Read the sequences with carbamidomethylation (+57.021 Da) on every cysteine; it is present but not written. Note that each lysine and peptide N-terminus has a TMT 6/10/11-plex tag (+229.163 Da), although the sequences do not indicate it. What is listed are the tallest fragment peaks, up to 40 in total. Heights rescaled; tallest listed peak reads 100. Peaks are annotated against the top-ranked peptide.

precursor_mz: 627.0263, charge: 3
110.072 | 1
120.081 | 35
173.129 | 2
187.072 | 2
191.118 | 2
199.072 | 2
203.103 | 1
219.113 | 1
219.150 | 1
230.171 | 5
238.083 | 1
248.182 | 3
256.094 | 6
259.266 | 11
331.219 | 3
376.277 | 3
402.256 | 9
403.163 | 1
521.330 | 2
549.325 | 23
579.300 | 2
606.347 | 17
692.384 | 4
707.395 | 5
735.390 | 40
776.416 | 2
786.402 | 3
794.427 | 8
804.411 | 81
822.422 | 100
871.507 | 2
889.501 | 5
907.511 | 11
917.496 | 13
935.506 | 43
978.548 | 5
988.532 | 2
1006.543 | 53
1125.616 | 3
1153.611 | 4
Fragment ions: no assignments
Candidate peptides: unassigned
Neutral mass: 1878.057 Da

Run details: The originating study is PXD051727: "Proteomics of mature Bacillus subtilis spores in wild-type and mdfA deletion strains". Material from Bacillus subtilis PY79 was analysed. Experimental condition: strain: PY79; material: mature spores; extract: high pH reversed-phase peptide fraction; fraction: 7. The peptides come from proteins digested with trypsin. Spectrometer: Orbitrap Fusion.